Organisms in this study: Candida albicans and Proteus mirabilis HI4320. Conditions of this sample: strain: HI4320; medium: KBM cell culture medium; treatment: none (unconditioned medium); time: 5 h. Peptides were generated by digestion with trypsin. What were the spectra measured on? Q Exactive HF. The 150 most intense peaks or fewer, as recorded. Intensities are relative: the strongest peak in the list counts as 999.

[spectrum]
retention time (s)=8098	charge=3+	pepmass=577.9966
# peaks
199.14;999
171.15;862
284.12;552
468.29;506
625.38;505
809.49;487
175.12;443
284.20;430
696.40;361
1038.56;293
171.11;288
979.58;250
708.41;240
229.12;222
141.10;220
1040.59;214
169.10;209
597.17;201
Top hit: VVVPADLDNAISLHIR
Confidence: 0.90
Runners-up: none
Modified residues: none; Chemical formula: C77H130N22O23; Matched intensity: 62%; Protein's organism: Proteus mirabilis
Fragment ions:
int PA-CO: 141.10
int PA: 169.10
a2: 171.15
y1: 175.12
b2: 199.14
int DL: 229.12
int PAD: 284.12
y5: 625.38
y7: 809.49